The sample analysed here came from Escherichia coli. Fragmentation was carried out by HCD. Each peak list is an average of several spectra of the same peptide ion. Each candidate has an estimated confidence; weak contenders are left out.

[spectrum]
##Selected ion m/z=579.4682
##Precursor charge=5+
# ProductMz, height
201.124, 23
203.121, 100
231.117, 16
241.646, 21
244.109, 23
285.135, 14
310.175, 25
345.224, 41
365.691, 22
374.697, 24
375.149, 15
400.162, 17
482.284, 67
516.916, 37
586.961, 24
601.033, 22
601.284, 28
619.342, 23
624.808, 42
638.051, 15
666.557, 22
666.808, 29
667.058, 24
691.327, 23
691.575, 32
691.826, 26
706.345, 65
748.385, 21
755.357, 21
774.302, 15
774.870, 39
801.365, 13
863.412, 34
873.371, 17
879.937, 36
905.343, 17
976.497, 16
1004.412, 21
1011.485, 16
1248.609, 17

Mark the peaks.
345.224 y3 +AVR, 482.284 y4 +H, 241.646 y4(2+), 619.342 y5 +H, 310.175 y5(2+), 748.385 y6 +E, 374.697 y6(2+), 863.412 y7 +D, 976.497 y8 +I, 1248.609 y11 +GSQ, 624.808 y11(2+), 706.345 y12(2+) +Y, 774.870 y13(2+) +H, 516.916 y13(3+), 879.937 y15(2+) +PL, 586.961 y15(3+), 755.357 y19(3+), 231.117 b2 +MV, 873.371 b7, 1004.412 b8 +M, 365.691 y6-18(2+), 203.121 a2, 244.109 int. GW, 285.135 int. FH, 375.149 int. GWM, 400.162 int. DFH

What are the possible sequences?
MVDFHGWMMPLHYGSQIDEHHAVR [99%]

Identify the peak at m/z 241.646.
m/z 241.646, ion y4(2+), the last 4 residues (HAVR), charge 2+.